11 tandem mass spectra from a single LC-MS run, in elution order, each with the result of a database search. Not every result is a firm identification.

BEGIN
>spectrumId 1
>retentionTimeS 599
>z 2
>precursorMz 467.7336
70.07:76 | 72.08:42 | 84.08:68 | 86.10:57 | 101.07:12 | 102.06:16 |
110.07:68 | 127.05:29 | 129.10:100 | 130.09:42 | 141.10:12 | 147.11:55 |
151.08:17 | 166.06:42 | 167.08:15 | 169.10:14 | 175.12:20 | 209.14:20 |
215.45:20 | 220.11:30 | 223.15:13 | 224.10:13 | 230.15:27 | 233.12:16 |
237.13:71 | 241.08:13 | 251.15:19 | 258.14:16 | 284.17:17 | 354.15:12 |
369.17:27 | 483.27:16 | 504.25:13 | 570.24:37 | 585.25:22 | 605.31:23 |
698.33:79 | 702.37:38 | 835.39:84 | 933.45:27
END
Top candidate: VHLTDAEK, carrying a sodium ion in place of a proton (+21.982 Da) at an undetermined site
Probability: 90%
Interpreted peaks: y1-H2O+ (129.10), y7+ (835.39), y6+ (698.33), b2+ (237.13), imm(K-NH3) (84.08), imm(H) (110.07), imm(L/I) (86.10), y1+ (147.11), imm(V) (72.08), y1-NH3+ (130.09), y5+ (585.25), a2+ (209.14), internal-HL (251.15), y2-H2O+ (258.14), imm(E) (102.06), internal-HL-CO (223.15)

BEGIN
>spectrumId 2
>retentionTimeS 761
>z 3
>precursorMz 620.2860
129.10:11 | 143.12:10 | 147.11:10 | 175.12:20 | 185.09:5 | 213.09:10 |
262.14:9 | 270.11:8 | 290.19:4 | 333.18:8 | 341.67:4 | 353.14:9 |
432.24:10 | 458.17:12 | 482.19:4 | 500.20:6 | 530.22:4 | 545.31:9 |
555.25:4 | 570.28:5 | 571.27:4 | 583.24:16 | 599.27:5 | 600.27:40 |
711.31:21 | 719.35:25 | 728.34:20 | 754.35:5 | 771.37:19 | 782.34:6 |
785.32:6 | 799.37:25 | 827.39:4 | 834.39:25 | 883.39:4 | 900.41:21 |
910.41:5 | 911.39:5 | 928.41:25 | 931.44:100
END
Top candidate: (+57.02)-QREEQAEPDGTEVADK
Probability: 70%
Interpreted peaks: y9+ (931.44), b4+ (600.27), y7+ (719.35), y8+ (834.39), b6+ (799.37), b7+ (928.41), a7+ (900.41), b5-NH3+ (711.31), b5+ (728.34), a6+ (771.37), b4-NH3+ (583.24), y1-H2O+ (129.10), internal-PD (213.09), y4+ (432.24), y1+ (147.11), y2+ (262.14), internal-PDG (270.11), y3+ (333.18), b6-NH3+ (782.34), internal-PDGTE (500.20), b10++ (599.27), b7-H2O+ (910.41), internal-PD-CO (185.09), b7-NH3+ (911.39)

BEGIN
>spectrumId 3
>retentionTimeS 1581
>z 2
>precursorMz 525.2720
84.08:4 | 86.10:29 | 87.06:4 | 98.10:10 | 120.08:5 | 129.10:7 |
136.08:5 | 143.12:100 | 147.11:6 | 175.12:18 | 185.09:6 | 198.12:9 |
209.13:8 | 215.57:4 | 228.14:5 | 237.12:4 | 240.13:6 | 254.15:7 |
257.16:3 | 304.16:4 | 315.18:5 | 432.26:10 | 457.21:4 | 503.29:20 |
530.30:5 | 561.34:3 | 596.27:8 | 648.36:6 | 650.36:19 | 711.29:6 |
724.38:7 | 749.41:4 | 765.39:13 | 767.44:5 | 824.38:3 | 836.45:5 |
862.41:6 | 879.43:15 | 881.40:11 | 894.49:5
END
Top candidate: (+57.02)-LNDFASAVR
Probability: 90%
Modifications: carbamidomethylation on the N-terminus | Matched intensity: 60% | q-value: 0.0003
Interpreted peaks: a1+ (143.12), imm(L/I) (86.10), y5+ (503.29), y6+ (650.36), y1+ (175.12), y8+ (879.43), y7+ (765.39), y4+ (432.26), y8-NH3+ (862.41), imm(F) (120.08), imm(N) (87.06), a2+ (257.16)

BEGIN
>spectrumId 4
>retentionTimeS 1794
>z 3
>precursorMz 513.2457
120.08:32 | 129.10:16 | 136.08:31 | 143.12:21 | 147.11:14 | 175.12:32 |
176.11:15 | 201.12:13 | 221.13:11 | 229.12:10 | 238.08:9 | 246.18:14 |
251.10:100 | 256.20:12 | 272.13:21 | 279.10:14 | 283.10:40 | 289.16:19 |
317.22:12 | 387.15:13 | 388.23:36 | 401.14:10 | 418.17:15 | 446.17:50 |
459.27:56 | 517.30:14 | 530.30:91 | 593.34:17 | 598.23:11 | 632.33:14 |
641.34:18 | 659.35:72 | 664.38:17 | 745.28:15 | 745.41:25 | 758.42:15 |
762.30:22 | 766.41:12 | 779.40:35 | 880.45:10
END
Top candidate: (+57.02)-QNYSTEVEAAVNR
Probability: 55%
Interpreted peaks: internal-YS (251.10), y5+ (530.30), y6+ (659.35), y4+ (459.27), b3-NH3+ (446.17), b2-NH3+ (283.10), y3+ (388.23), y1+ (175.12), imm(Y) (136.08), b6-H2O+ (762.30), a2+ (272.13), y2+ (289.16), y6-H2O+ (641.34), y7+ (758.42), internal-EV-CO (201.12), internal-EV (229.12)

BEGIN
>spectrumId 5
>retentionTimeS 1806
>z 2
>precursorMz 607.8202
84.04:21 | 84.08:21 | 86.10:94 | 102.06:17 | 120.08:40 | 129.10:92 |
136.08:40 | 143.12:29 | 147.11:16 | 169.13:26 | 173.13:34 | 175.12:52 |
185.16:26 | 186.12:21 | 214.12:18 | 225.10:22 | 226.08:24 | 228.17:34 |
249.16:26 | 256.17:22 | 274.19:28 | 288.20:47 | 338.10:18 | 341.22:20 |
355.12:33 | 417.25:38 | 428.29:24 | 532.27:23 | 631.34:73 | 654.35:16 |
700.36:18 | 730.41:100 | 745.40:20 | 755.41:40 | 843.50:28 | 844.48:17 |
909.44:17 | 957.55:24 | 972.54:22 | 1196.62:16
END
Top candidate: QNQ(+0.98)IVVDEIR
Probability: 99%
Modifications: deamidation on Q3 | Matched intensity: 47% | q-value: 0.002
Interpreted peaks: y6+ (730.41), imm(L/I) (86.10), y5+ (631.34), y1+ (175.12), y2+ (288.20), y3+ (417.25), b3-NH3+ (355.12), y7+ (843.50), b2-NH3+ (226.08), y4+ (532.27), y8+ (972.54), b2-H2O+ (225.10), imm(E-H2O) (84.04), imm(E) (102.06), b8-H2O+ (909.44)

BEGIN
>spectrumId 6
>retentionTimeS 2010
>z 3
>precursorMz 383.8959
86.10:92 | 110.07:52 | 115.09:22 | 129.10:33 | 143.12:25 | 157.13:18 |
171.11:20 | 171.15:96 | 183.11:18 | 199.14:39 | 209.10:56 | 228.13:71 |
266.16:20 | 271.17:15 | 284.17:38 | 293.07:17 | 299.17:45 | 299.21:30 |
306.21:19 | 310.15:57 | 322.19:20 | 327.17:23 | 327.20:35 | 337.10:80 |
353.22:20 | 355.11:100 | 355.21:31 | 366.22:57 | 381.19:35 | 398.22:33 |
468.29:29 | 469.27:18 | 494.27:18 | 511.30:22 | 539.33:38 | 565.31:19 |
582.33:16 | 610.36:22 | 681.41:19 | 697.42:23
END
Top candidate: no reliable match

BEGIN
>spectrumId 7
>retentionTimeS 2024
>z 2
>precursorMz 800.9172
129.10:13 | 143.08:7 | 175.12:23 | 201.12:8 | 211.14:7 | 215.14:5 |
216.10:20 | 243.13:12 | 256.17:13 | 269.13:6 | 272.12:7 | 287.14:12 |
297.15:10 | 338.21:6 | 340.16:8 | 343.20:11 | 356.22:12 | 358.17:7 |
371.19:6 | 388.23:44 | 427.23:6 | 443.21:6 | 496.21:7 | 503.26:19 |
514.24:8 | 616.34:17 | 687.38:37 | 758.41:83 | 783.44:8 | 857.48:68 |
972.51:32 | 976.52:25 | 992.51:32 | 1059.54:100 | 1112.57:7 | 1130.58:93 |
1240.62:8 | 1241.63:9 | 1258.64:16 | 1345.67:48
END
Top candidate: unknown

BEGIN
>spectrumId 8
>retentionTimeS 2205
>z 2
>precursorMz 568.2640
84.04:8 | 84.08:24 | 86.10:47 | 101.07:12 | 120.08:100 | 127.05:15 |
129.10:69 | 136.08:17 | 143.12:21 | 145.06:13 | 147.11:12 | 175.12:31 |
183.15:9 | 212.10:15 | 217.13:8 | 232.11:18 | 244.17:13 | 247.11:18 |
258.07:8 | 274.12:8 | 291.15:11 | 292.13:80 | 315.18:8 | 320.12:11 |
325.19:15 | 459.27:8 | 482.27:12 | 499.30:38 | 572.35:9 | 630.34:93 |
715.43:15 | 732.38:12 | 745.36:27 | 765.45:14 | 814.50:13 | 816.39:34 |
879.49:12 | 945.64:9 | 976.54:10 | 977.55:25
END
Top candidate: (+57.02)-DFADMPNLR
Probability: 65%
Interpreted peaks: imm(F) (120.08), y5+ (630.34), a2+ (292.13), imm(L/I) (86.10), y4+ (499.30), y7+ (816.39), y1+ (175.12), y6+ (745.36), internal-PN (212.10), internal-PNL (325.19), a1+ (145.06), y4-NH3+ (482.27), b2+ (320.12)

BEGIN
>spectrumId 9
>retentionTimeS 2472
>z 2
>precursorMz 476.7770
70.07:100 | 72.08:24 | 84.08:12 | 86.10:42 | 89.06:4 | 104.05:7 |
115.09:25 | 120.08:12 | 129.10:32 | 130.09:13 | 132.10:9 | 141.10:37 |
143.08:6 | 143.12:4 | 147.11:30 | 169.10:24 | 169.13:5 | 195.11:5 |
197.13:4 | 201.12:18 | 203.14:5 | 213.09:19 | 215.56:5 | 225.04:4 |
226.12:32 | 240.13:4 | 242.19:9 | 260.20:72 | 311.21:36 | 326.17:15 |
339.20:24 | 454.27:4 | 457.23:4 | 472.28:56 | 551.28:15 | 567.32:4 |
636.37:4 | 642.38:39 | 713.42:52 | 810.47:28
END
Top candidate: (+43.01)-VPAGLPDLK
Probability: 90%
Modifications: carbamylation on the N-terminus | Matched intensity: 85% | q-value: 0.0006
Interpreted peaks: imm(P) (70.07), y2+ (260.20), y4+ (472.28), y7+ (713.42), imm(L/I) (86.10), y6+ (642.38), internal-PA-CO (141.10), y1-H2O+ (129.10), internal-PAG (226.12), y1+ (147.11), y8+ (810.47), a1+ (115.09), imm(V) (72.08), internal-PA (169.10), internal-PAGL (339.20), internal-PD (213.09), internal-PAGLPD (551.28), internal-LPD (326.17), y1-NH3+ (130.09), imm(K-NH3) (84.08), y2-H2O+ (242.19), b1+ (143.08), y4-H2O+ (454.27), b2+ (240.13)

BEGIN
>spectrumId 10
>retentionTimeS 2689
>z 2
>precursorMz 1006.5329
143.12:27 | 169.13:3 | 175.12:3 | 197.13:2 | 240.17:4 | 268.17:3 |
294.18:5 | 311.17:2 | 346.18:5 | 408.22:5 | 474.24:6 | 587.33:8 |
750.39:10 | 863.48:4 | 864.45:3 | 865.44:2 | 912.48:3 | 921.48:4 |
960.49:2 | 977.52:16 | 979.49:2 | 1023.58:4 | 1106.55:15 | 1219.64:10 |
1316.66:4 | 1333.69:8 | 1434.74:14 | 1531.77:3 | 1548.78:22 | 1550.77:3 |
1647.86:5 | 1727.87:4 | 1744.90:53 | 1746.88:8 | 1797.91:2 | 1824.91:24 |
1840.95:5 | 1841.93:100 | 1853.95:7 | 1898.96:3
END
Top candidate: (+57.02)-IPPVNTNLENLYLQGNR
Probability: 70%
Interpreted peaks: y15+ (1744.90), a1+ (143.12), y16-NH3+ (1824.91), y13+ (1548.78), y8+ (977.52), y9+ (1106.55), y12+ (1434.74), y10+ (1219.64), y6+ (750.39), y11+ (1333.69), y5+ (587.33), y4+ (474.24), y3+ (346.18), internal-PPV (294.18), internal-PPVN (408.22), y14+ (1647.86), a2+ (240.17), y16++ (921.48), y15-NH3+ (1727.87), y11-NH3+ (1316.66), y7+ (863.48), internal-PV-CO (169.13), b2+ (268.17), y1+ (175.12), y13-NH3+ (1531.77), y16-H2O++ (912.48), y8-NH3+ (960.49), internal-PV (197.13)

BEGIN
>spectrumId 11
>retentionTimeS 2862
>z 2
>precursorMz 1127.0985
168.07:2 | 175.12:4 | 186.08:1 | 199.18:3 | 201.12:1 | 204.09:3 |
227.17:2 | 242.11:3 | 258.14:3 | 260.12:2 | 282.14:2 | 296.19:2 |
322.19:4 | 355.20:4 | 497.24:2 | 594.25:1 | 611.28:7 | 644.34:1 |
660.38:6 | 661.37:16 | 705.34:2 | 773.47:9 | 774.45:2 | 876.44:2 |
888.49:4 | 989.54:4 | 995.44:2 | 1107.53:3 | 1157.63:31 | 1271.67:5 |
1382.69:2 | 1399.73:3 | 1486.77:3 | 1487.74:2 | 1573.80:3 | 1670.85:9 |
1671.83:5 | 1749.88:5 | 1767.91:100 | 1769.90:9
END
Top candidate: LLSATPPSSQNPATNIPLQ(+0.98)FR
Probability: 85%
Competing matches: LLSATPPSSQNPATN(+0.98)IPLQFR (10%)
Modifications: deamidation on Q19 | Matched intensity: 80% | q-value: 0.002
Interpreted peaks, taking the likeliest candidate: y16+ (1767.91), y10+ (1157.63), y5+ (661.37), y15+ (1670.85), internal-PPSSQN (611.28), y16-H2O+ (1749.88), y11+ (1271.67), y2+ (322.19), y7+ (888.49), y8+ (989.54), y1+ (175.12), y14+ (1573.80), y12+ (1399.73), internal-SAT-H2O (242.11), a2+ (199.18), y13+ (1486.77), internal-SAT (260.12), internal-PPSSQ (497.24), y12-NH3+ (1382.69), b2+ (227.17), internal-PPS (282.14), y6+ (774.45), b3-H2O+ (296.19), internal-LS (201.12), y5-NH3+ (644.34)

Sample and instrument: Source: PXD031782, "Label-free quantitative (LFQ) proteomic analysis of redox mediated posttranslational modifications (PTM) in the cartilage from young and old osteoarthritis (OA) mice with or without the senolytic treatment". Species sampled: Mus musculus. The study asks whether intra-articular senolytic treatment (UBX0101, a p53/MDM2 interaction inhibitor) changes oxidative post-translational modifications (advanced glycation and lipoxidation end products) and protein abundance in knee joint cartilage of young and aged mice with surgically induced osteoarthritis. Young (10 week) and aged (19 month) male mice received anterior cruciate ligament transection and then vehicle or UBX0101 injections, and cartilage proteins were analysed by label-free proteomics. Recorded for this sample: strain: C57BL/6; material: knee joint cartilage; health: osteoarthritis (anterior cruciate ligament transection). For digestion, trypsin was used. Instrument = Q Exactive HF.